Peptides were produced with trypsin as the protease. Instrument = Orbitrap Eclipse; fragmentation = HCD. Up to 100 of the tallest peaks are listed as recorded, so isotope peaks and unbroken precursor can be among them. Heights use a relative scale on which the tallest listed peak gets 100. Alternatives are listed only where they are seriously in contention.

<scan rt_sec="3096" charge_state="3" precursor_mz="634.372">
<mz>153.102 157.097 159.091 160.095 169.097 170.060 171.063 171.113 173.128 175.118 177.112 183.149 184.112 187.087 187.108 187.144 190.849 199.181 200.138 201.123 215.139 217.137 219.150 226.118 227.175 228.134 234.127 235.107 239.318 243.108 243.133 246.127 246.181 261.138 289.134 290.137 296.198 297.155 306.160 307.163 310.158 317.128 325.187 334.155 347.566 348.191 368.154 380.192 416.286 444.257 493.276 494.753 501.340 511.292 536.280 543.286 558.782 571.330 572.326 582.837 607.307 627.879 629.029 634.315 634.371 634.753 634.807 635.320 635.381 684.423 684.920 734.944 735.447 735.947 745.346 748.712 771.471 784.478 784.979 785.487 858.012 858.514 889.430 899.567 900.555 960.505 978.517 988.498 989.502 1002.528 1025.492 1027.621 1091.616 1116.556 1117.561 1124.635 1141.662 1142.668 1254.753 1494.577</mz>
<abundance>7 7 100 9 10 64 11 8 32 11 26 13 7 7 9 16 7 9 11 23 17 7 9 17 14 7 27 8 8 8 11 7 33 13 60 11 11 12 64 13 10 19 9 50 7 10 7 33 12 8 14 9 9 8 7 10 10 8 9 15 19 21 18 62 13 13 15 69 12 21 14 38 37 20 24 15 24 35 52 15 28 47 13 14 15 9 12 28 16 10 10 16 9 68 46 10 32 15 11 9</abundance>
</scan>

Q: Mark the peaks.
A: y2 +VK at 246.181, y3++ +V at 173.128, y4 +A at 416.286, y7 +QVQ at 771.471, y8 +K at 899.567, y9 +Q at 1027.621, y10 +N at 1141.662, y11 +L at 1254.753, y11++ at 627.879, y12++ +I at 684.423, y13++ +T at 734.944, y14++ +V at 784.478, y15++ +F at 858.012, b2 +WF at 334.155, y10-NH3 at 1124.635, a2 at 306.160, prec+++ at 634.371, internal-FVT at 348.191, immonium W at 159.091, immonium W isotope at 160.095, a2 isotope at 307.163, y12++ isotope at 684.920, y13++ isotope at 735.447, y13++ 2nd isotope at 735.947, y14++ isotope at 784.979, y14++ 2nd isotope at 785.487, y15++ isotope at 858.514, y10 isotope at 1142.668

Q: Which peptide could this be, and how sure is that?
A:
1. WFVTILNQKQVQAVVK, 0.99

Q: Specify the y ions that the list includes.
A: y2, y3, y4, y7, y8, y9, y10, y11, y12, y13, y14 and y15.

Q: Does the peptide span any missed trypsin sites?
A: Missed cleavages: 1; C-terminal to K9.

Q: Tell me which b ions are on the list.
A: b2.

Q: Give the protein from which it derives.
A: Elongation factor 1-gamma (eEF1gamma, Q9NJH0), residues 186 to 201.